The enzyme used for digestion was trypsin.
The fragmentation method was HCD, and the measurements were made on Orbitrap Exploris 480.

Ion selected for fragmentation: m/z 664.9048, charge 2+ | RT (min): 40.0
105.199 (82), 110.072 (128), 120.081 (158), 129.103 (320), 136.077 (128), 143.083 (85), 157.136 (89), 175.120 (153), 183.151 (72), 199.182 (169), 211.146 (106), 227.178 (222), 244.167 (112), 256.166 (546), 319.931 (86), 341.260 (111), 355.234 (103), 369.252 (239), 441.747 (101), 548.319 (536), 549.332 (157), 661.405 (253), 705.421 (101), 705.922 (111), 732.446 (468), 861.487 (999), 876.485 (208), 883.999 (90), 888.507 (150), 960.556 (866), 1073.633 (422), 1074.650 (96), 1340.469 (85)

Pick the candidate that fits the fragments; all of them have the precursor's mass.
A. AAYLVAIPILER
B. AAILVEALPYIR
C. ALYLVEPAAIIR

Candidate B. Series b and y, matched ions: 2 for A, 10 for B and 1 for C.

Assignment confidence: 99%
Peak identities: 175.120 y(1), 548.319 y(4), 661.405 y(5), 732.446 y(6), 861.487 y(7), 960.556 y(8), 1073.633 y(9), 143.083 b(2), 256.166 b(3), 369.252 b(4), 183.151 int(LP-CO), 199.182 int(IL-CO), 211.146 int(LP), 227.178 int(IL), 136.077 immonium Y